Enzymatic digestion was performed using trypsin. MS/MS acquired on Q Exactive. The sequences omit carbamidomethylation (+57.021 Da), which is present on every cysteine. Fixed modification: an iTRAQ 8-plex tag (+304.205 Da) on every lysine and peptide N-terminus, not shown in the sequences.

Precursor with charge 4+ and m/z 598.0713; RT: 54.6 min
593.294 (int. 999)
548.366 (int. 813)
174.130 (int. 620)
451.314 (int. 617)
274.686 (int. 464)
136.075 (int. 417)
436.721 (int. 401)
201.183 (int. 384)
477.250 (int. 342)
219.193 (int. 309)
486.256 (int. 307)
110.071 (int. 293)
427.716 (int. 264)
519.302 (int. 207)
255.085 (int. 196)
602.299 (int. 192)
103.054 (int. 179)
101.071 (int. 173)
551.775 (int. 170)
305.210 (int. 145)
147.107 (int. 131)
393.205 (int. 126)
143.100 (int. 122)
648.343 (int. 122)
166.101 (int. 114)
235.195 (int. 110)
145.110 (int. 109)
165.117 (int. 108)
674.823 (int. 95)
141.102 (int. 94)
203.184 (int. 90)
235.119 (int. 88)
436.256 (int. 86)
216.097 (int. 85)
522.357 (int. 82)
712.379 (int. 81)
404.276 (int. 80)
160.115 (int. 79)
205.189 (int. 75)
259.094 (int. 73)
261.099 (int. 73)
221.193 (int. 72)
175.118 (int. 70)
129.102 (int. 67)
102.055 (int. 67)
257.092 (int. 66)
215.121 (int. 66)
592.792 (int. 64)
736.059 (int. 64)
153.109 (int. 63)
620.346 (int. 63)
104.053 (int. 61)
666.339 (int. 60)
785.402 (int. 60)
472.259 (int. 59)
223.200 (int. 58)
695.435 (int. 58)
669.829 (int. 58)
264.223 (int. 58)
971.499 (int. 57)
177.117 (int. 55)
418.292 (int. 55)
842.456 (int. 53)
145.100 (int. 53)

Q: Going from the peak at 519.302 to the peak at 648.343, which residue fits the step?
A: The observed gap, 129.041, agrees with the residue mass of glutamate (E), 129.043.

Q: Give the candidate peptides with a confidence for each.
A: VDEHSVMTYLSQFPK [99%]

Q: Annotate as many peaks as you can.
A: {"b8-H2O 2+": 593.294, "y2": 548.366, "y1": 451.314, "y2 2+": 274.686, "immonium Y": 136.075, "b5 2+": 436.721, "b6-H2O 2+": 477.250, "b6 2+": 486.256, "immonium H": 110.071, "b5-H2O 2+": 427.716, "b2": 519.302, "b8 2+": 602.299, "immonium Q": 101.071, "b7 2+": 551.775, "tag ion": 305.210, "b4 2+": 393.205, "b3": 648.343, "b9-H2O 2+": 674.823, "internal SQ": 216.097, "b1": 404.276, "immonium E": 102.055, "a3": 620.346, "immonium M": 104.053, "b4": 785.402, "y3": 695.435, "b6": 971.499}

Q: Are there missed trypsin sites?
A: No.

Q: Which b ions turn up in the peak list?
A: b1, b2, b3, b4, b5, b6, b7 and b8.

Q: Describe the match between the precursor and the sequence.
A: Error -2.0 ppm vs. calculated m/z 598.0725.